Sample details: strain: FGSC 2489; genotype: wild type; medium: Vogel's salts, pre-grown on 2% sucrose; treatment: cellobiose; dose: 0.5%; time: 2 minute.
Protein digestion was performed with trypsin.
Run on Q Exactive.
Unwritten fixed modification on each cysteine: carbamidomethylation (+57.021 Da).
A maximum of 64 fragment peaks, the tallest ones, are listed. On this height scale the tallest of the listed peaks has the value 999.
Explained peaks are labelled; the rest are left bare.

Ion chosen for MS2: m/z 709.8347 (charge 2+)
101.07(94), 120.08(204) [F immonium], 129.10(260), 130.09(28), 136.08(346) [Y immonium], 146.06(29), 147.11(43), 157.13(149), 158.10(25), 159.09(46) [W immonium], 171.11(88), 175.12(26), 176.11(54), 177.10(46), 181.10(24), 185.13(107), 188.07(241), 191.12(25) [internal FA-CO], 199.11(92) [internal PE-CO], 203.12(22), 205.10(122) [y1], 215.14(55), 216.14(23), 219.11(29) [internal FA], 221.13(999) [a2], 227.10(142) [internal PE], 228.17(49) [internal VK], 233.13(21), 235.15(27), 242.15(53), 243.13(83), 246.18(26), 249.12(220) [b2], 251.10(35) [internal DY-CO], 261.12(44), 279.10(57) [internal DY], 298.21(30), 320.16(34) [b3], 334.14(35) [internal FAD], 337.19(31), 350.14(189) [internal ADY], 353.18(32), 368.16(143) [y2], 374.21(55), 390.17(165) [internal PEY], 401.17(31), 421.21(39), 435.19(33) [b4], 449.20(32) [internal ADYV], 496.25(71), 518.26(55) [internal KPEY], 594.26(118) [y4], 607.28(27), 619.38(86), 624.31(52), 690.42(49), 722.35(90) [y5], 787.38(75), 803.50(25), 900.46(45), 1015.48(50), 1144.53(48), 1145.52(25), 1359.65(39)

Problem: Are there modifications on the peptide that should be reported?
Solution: No, nothing to report.

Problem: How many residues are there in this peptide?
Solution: The peptide is 11 residues long.

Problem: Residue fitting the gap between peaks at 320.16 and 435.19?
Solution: The gap is 115.03, which matches aspartate (D), residue mass 115.03.

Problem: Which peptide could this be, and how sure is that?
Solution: TFADYVKPEYW
Probability: 99%

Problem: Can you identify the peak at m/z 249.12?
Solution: The peak at m/z 249.12 is assigned to b2, which represents the first 2 residues (TF), charge 1+.